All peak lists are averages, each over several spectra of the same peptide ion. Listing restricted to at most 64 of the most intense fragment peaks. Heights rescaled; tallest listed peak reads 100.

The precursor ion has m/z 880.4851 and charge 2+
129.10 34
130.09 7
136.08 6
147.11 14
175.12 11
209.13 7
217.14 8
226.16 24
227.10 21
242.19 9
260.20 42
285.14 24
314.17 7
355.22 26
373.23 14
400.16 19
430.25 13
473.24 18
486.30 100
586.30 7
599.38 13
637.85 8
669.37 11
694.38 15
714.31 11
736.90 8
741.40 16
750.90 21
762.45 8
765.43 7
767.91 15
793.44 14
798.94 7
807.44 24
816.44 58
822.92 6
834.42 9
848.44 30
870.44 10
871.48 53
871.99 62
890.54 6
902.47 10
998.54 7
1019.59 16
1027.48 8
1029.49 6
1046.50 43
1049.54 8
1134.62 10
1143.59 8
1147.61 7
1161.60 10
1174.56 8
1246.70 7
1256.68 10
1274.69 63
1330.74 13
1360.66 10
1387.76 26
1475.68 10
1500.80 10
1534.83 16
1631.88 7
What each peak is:
y1 147.11
y2 260.20
y4 486.30
y5 599.38
y6 762.45
y7 890.54
y8 1019.59
y9 1134.62
y11 1330.74
y12 1387.76
y12++ 694.38
y13 1534.83
y13++ 767.91
y14 1631.88
y14++ 816.44
b2 226.16
b3 373.23
b4 430.25
b7 741.40
b8 870.44
b9 998.54
b10 1161.60
b11 1274.69
b11++ 637.85
b13 1500.80
b13++ 750.90
b14++ 807.44
y1-H2O 129.10
y1-NH3 130.09
y2-H2O 242.19
b2-NH3 209.13
b3-H2O 355.22
b10-H2O 1143.59
b11-H2O 1256.68
a11 1246.70
precursor-H2O++ 871.48
precursor-NH3++ 871.99
int PE 227.10
Imm-Y 136.08
Assignment: KPFGPVDEKYLPELK - very strong
Formula: C84H130N18O23
Monoisotopic mass: 1758.9556 Da
Bonds covered: 12 of 14
Protein match: N-acetylneuraminate lyase (nanA, P0A6L4)
Order not shown by the fragments: P5-V6, P12-E13

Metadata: In terms of species, the sample is from Escherichia coli. The data were collected using HCD fragmentation.